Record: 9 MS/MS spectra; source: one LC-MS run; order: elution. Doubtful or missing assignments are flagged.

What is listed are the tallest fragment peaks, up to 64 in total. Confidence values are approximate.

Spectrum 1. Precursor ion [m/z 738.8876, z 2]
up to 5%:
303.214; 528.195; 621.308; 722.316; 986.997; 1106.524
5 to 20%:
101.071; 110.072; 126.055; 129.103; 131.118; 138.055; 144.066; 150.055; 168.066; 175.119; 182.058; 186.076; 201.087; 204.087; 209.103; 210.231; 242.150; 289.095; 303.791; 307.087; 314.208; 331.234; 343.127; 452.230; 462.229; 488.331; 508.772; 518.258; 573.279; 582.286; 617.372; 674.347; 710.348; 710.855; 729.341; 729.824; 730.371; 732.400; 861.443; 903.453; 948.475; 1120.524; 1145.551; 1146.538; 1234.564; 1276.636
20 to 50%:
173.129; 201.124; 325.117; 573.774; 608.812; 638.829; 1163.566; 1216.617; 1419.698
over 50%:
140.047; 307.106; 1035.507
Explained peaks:
imm(Q) 101.071
y1-H2O 129.103
a2 173.129
b2 201.124
y2 303.214
b3 314.208
y3 488.331
y8²⁺ 518.258
y9-H2O²⁺ 573.279
y9-NH3²⁺ 573.774
y9²⁺ 582.286
y4 617.372
y10²⁺ 638.829
p-NH3²⁺ 730.371
y5 732.400
y6 861.443
y7 948.475
y8 1035.507
y9-H2O 1145.551
y9-NH3 1146.538
y9 1163.566
Sequence: SLLQSSEDEK(+57.02)RK
Estimated confidence: 0.75
Not ruled out: something unlisted, probability 0.25

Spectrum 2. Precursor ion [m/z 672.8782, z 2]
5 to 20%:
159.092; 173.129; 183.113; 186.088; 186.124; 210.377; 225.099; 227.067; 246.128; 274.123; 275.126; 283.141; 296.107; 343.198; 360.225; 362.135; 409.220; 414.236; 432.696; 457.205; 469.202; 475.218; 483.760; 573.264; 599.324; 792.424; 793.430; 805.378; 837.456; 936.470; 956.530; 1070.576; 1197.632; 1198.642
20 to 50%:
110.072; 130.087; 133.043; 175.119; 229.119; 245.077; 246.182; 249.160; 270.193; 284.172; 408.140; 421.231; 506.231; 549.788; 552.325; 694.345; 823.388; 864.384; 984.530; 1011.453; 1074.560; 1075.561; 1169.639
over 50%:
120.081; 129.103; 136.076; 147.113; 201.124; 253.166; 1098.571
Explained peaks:
imm(F) 120.081
y1-H2O 129.103
y1-NH3 130.087
y1 147.113
y2 246.182
b2-NH3 253.166
b2 270.193
int(PGQ) 283.141
y3-NH3 343.198
y3 360.225
b9-H2O²⁺ 483.760
b10²⁺ 549.788
b5 552.325
b11²⁺ 599.324
y7 792.424
y7 iso1 793.430
b8 837.456
a9 956.530
b9 984.530
a10 1070.576
y10 1074.560
y10 iso1 1075.561
b10 1098.571
a11 1169.639
b11 1197.632
b11 iso1 1198.642
Sequence: LRPGQPSTFNVK isolated at M+1
Estimated confidence: 0.99
Backbone bonds with an ion: 6 of 11
Order taken from the database: L1-R2, P3-Q5, P6-T8

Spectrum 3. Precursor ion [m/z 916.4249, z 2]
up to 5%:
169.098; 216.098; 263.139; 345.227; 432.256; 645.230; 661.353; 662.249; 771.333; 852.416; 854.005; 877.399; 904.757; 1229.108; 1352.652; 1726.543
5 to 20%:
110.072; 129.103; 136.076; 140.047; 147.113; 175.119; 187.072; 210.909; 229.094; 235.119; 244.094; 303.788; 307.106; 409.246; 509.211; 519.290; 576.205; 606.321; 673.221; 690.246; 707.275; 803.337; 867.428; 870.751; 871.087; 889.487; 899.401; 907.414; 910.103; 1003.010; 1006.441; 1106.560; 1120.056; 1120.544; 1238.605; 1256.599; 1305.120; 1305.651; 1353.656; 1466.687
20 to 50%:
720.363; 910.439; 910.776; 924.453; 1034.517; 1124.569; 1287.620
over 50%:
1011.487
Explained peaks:
imm(Y) 136.076
y1 175.119
int(NN) 229.094
y3 345.227
y4 432.256
y5 519.290
b6-NH3 576.205
y6 606.321
b7-NH3 690.246
b7 707.275
y7 720.363
b8-NH3 803.337
y8 867.428
p-NH3²⁺ 907.414
y9 924.453
y10 1011.487
y11-H2O 1106.560
y11 1124.569
y12 1238.605
y13 1352.652
y13 iso1 1353.656
y14 1466.687
Sequence: YGGSNNNISGFNSSSGIR isolated at M+1
Estimated confidence: 0.99
Backbone bonds with an ion: 13 of 17
Order taken from the database: Y1-S4, G16-I17

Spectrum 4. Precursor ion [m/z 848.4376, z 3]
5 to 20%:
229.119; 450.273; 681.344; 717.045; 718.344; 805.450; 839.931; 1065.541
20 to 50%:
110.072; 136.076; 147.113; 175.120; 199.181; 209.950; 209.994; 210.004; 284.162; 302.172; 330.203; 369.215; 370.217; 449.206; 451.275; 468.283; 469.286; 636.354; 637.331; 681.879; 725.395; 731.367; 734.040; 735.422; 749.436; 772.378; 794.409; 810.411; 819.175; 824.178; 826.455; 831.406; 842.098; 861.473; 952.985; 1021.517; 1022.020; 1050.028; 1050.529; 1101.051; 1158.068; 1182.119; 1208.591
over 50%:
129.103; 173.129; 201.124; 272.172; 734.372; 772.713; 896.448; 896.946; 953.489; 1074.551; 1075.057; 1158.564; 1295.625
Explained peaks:
imm(H) 110.072
y1 175.120
a2 199.181
y5²⁺ 330.203
b6 637.331
y19³⁺ 734.040
y19³⁺ iso1 734.372
y20³⁺ 772.378
y20³⁺ iso1 772.713
p-NH3³⁺ 842.098
y15²⁺ 896.448
y15²⁺ iso1 896.946
y16²⁺ 952.985
y16²⁺ iso1 953.489
y17²⁺ 1021.517
y17²⁺ iso1 1022.020
y18²⁺ 1050.028
y18²⁺ iso1 1050.529
y20²⁺ 1158.068
y20²⁺ iso1 1158.564
Sequence: LIDTGHINSDEIKETTDRLNTR isolated at M+2
Estimated confidence: 0.90
Backbone bonds with an ion: 8 of 21
Order taken from the database: N8-D17, R18-T21

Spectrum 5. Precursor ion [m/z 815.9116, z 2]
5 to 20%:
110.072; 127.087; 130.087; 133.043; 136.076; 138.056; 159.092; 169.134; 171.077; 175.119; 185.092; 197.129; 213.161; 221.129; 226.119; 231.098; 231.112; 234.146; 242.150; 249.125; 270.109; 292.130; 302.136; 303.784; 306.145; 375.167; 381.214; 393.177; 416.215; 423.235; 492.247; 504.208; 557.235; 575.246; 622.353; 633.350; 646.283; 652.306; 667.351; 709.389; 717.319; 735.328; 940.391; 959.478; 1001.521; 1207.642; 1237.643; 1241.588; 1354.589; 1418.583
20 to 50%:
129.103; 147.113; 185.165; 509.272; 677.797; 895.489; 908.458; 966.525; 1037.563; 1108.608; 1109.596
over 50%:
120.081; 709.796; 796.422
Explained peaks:
imm(F) 120.081
y1-H2O 129.103
y1-NH3 130.087
y1 147.113
int(FT-CO) 221.129
int(TE) 231.098
int(FT-H2O) 231.112
y2 234.146
int(IQ) 242.150
int(FT) 249.125
b3 292.130
int(TEA) 302.136
int(GFT) 306.145
b4-H2O 375.167
y3 381.214
b4 393.177
int(SSIQ) 416.215
y4-NH3 492.247
b5-H2O 504.208
y4 509.272
b6-H2O 575.246
y5 622.353
b7-H2O 646.283
y6 709.389
b8-H2O 717.319
b8 735.328
y7 796.422
y8 895.489
y9 966.525
y10 1037.563
y11 1108.608
y12 1237.643
Sequence: SGFTEAAAVSSIQFSK isolated at M+1
Estimated confidence: 0.99
Backbone bonds with an ion: 13 of 15
Order taken from the database: S1-F3

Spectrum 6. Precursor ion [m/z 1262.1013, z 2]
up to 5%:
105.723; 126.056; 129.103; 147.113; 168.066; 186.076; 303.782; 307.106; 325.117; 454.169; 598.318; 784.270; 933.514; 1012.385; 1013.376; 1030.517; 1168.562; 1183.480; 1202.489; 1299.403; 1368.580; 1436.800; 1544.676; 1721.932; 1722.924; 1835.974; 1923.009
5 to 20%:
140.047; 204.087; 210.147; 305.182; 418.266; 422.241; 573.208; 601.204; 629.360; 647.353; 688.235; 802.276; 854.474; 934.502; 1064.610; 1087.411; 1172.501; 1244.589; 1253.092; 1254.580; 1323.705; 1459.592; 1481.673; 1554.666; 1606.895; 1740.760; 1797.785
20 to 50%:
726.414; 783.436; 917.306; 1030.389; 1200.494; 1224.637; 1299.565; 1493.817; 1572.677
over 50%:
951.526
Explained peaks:
y1-H2O 129.103
y1 147.113
y3 305.182
y4 418.266
int(PPNL) 422.241
int(DHSN) 454.169
a5 573.208
b5 601.204
y6 629.360
b6 688.235
y7 726.414
y8 783.436
b7-H2O 784.270
b7 802.276
b8 917.306
b9-H2O 1012.385
b9 1030.389
b10 1087.411
a11 1172.501
b11-NH3 1183.480
b11 1200.494
y12 1224.637
p-H2O²⁺ 1253.092
b12 1299.565
y13 1323.705
y14 1436.800
y15 1493.817
y16 1606.895
y17 1721.932
y17 iso1 1722.924
b16 1740.760
b17 1797.785
y18 1835.974
y19 1923.009
Sequence: STC(+57.02)DHSNDIGLVC(+71.04)LPGGPPNLSAK
Estimated confidence: 0.70
Not ruled out: something unlisted, probability 0.30

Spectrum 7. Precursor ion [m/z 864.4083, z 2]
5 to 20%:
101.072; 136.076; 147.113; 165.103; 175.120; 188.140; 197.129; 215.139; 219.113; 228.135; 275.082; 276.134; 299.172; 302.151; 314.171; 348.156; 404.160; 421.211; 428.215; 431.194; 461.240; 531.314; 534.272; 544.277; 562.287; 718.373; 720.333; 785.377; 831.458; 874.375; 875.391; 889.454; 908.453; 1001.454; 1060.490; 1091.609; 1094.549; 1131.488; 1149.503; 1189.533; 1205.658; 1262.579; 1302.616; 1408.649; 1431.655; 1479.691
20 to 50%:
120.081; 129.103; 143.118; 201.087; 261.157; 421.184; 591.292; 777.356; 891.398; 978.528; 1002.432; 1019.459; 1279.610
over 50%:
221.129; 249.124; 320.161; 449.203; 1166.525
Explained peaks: nothing assigned
Sequence: unidentified

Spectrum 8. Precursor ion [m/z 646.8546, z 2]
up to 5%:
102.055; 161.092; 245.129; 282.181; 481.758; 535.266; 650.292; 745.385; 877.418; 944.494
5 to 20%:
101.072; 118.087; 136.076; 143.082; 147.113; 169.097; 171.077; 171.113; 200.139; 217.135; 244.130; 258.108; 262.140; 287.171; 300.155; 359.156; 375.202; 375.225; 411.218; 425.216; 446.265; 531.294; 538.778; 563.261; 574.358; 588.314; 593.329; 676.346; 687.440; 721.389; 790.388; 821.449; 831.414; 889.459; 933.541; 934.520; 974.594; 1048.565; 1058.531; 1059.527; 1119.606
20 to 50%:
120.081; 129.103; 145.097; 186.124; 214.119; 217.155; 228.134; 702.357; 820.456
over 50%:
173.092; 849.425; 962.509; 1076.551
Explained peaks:
y1 118.087
imm(F) 120.081
int(NV-CO) 186.124
b2 200.139
int(NV) 214.119
int(PF-CO) 217.135
y2 217.155
int(IN) 228.134
int(PF) 245.129
b3 287.171
int(FIN) 375.202
b9²⁺ 425.216
b10²⁺ 481.758
b5 531.294
b11²⁺ 538.778
int(PFGGGF) 563.261
b6 588.314
b8 702.357
y8-NH3 745.385
b9-H2O 831.414
b9 849.425
a10 934.520
b10-H2O 944.494
b10 962.509
b11-H2O 1058.531
b11-NH3 1059.527
b11 1076.551
Sequence: KASPFGGGFINVV
Estimated confidence: 0.99
Error: +1.7 ppm
Backbone bonds with an ion: 9 of 12
Order taken from the database: K1-A2, P4-F5

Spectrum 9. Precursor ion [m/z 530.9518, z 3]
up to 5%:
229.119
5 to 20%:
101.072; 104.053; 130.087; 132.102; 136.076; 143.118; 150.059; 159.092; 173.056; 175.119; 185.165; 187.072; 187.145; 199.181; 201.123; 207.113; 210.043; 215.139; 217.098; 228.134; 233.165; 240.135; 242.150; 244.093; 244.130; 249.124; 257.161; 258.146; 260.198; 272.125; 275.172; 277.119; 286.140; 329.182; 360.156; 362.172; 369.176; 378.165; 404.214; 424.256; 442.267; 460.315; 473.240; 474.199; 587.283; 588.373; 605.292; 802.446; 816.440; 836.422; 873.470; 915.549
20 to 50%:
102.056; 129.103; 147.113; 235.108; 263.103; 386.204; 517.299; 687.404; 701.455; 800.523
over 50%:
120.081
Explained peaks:
imm(Q) 101.072
imm(E) 102.056
imm(F) 120.081
y1-H2O 129.103
y1-NH3 130.087
y1 147.113
int(GEG) 244.093
a2 249.124
y2-H2O 257.161
y2-NH3 258.146
y2 275.172
b2 277.119
int(TIN) 329.182
b3-H2O 360.156
b3 378.165
y3-H2O 386.204
y3 404.214
int(TINL) 442.267
b4-H2O 473.240
y4 517.299
b5-H2O 587.283
b5 605.292
y6 687.404
y7 816.440
y8 873.470
Sequence: FETINLGEGLIEQK
Estimated confidence: 0.99
Error: +2.2 ppm
Backbone bonds with an ion: 10 of 13
Order taken from the database: F1-E2, I4-N5, G9-L10

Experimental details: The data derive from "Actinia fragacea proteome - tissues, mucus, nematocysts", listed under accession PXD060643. Species of origin: Actinia fragacea. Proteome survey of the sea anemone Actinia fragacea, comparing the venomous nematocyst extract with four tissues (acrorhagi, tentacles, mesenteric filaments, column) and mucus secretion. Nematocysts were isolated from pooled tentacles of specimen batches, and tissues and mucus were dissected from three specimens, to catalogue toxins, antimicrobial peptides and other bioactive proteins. Recorded for this sample: extract: SDT buffer protein extract, trypsin digest. Digested with trypsin. Measured on Q Exactive HF (HCD).